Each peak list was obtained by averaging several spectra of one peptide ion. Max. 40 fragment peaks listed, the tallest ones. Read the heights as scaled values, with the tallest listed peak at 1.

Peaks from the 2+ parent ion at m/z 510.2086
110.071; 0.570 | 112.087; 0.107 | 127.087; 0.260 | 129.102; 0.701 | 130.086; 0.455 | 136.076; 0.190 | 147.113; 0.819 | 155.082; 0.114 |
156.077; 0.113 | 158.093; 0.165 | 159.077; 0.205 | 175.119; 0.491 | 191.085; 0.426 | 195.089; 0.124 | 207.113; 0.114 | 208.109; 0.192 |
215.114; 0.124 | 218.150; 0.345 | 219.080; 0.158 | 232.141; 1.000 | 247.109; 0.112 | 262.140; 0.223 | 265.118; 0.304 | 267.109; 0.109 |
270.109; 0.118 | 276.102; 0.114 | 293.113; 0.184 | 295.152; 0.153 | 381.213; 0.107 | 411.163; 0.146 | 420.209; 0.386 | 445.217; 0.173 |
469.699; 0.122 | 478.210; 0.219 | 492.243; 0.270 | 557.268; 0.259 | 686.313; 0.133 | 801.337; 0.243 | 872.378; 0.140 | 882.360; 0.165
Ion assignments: {"147.113": "y1 +K", "262.140": "y2 +D", "420.209": "y4 +GT", "557.268": "y5 +H", "686.313": "y6 +E", "801.337": "y7 +D", "872.378": "y8 +A", "219.080": "b2 +M(+15.99)A", "129.102": "y1-H2O", "130.086": "y1-NH3", "155.082": "b2-CH4SO", "270.109": "b3-CH4SO", "191.085": "a2", "478.210": "prec-CH4SO^2", "411.163": "int HGTD", "110.071": "imm(H)"}
Rank 1: M(+15.99)ADEHGTDK
Certainty: 0.99
Mods: oxidation on M1
Chemical formula: C39H62N12O18S
Backbone bonds with an ion: 7 of 8
Order taken from the database: G6-T7

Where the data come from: The biological source of the sample is Escherichia coli. Fragmentation was done with HCD.